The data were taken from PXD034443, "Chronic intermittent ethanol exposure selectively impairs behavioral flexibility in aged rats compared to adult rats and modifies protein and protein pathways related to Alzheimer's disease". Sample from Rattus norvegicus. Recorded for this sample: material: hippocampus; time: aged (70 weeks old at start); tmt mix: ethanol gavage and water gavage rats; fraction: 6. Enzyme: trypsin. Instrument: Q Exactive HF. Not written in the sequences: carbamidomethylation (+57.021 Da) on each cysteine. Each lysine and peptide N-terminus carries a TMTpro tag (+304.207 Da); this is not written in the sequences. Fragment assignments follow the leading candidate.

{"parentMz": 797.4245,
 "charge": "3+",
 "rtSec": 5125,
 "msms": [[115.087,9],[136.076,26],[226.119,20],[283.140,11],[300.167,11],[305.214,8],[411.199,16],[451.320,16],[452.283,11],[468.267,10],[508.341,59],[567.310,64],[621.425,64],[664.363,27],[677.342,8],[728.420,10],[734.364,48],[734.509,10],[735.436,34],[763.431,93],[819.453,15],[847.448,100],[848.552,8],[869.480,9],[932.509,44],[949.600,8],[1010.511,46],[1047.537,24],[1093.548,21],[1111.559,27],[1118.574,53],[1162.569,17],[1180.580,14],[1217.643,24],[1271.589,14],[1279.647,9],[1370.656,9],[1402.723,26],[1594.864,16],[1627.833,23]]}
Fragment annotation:
* 468.267 = y4
* 728.420 = y6
* 932.509 = y8
* 1047.537 = y9
* 1118.574 = y10
* 1217.643 = y11
* 1402.723 = y13
* 1627.833 = y15
* 452.283 = b1
* 567.310 = b2
* 664.363 = b3
* 763.431 = b4
* 735.436 = a4
* 283.140 = int. PQG
* 411.199 = int. PQGQ
* 305.214 = cleaved tag
Proposed peptide: FDPVPQGQVADGFFLHVGR
Probability correct: 0.99
Modified residues: only the fixed ones
Elemental formula: C105[13C]7H165N27[15N]2O29
Calculated mass: 2389.2504 Da
Mass error: +0.6 ppm
Share of listed intensity explained: 45%
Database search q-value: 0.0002
Residues whose order the peaks leave open: P5-Q6, G7-Q8, G12-F13, F14-L15, H16-R19
Another precursor seems to contribute: EDQGIYTCVATNILGK (3+), giving y1 451.320, y2 508.341, y3 621.425, b3 677.342, b4 734.364, y4 734.509, b5 847.448, y5 848.552, y6 949.600, b6 1010.511, b7 1111.559, b8 1271.589, b9 1370.656